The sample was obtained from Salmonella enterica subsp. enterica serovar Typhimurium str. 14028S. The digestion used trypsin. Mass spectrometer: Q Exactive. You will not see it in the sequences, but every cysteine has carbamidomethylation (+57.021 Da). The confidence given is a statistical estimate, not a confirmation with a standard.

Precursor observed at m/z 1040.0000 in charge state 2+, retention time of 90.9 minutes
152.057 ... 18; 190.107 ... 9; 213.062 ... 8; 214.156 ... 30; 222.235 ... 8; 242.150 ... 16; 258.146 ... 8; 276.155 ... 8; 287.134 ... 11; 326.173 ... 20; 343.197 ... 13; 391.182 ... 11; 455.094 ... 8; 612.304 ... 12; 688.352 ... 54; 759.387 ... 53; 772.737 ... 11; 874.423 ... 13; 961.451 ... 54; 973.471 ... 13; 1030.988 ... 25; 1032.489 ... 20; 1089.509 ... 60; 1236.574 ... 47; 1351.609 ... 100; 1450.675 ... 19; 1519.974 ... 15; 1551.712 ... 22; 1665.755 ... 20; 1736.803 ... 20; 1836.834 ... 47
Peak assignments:
214.156,a(2)+
242.150,b(2)+
258.146,y(2)-H2O+
276.155,y(2)+
287.134,int(TAN)
326.173,b(3)-NH3+
343.197,b(3)+
391.182,y(3)+
612.304,b(6)-NH3+
688.352,y(6)+
759.387,y(7)+
874.423,y(8)+
961.451,y(9)+
973.471,b(9)-NH3+
1030.988,precursor-H2O++
1032.489,y(10)+
1089.509,y(11)+
1236.574,y(12)+
1351.609,y(13)+
1450.675,y(14)+
1551.712,y(15)+
1665.755,y(16)+
1736.803,y(17)+
Plausible peptides:
  QITANTVDFGASDAPLSDEK (0.99)
PTMs: none; Molecular formula: C88H139N23O35; Precursor mass error: +2.4 ppm; Cleavages seen: 15 of 19; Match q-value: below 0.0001; Precursor neutral mass: 2077.985 Da